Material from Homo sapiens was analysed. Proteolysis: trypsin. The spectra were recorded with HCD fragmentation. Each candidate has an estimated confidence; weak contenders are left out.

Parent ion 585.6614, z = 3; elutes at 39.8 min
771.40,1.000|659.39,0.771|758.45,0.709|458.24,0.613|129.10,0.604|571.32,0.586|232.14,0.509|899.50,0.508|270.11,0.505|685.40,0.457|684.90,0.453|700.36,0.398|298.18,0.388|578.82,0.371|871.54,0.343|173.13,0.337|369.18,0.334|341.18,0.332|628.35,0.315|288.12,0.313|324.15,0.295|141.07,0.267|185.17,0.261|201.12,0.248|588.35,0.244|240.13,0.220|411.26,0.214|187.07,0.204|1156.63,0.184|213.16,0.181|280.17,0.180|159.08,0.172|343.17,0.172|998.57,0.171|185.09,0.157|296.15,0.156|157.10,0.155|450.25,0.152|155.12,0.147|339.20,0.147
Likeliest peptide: ADTVIVGTVKAELPEGR (prob. 99%)
Modifications: none | Elemental formula: C76H131N21O26 | Error: +2.8 ppm | Explained intensity: 66% | Cleavages seen: 12 of 16 | From protein: Tumor necrosis factor receptor superfamily member 8 (TNFRSF8, P28908) | Residues: 522-538 | Taxon: Homo sapiens | Observed mass: 1753.962 Da | Order not shown by the fragments: A1-D2, G7-T8, P14-E15, G16-R17
Fragment annotation: y7 771.40, y4 458.24, VG-CO internal 129.10, y5 571.32, y2 232.14, y8 899.50, b3-H2O 270.11, y13^2 13C 685.40, y13^2 684.90, y6 700.36, y11^2 578.82, TV-CO internal 173.13, b4-H2O 369.18, y12^2 628.35, b3 288.12, VI-CO internal 185.17, TV internal 201.12, b2 187.07, y11 1156.63, VI internal 213.16, a2 159.08, y9 998.57, VG internal 157.10, y8^2 450.25